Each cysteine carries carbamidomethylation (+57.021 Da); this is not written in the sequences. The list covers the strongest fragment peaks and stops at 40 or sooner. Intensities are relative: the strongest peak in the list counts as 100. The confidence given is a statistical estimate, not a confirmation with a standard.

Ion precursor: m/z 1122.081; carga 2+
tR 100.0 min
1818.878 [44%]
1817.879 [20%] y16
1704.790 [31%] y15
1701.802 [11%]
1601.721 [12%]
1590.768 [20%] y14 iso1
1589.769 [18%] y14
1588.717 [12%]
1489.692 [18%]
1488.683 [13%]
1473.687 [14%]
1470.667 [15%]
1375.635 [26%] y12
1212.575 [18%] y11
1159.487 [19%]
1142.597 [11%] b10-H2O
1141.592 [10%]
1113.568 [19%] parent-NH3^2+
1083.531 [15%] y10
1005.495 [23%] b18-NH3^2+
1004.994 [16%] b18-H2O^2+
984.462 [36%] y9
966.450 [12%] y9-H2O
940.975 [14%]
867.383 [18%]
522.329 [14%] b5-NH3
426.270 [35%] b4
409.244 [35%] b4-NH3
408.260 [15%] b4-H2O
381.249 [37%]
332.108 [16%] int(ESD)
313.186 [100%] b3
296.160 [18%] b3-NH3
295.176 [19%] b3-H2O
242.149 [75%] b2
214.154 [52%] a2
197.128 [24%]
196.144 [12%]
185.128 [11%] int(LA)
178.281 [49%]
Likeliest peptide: QLAILDTLYEVHGLESDEVV
P(correct): 0.90
Alternatives: -
Modifications: none; Chemical formula: C100H159N23O35; Intensity explained: 67%; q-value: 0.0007; Species: Homo sapiens; Measured neutral mass: 2242.147 Da; Residues whose order the peaks leave open: Q1-L2, T7-L8, H12-V20

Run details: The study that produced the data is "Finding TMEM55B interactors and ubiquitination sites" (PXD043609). Taxon: Homo sapiens. Experimental condition: strain: U2OS; material: cells; genotype: overexpression of TMEM55B-GFP; extract: GFP immunoprecipitation, gel bands. Digestion protease: trypsin. MS/MS on Orbitrap Fusion Lumos, fragmentation by HCD.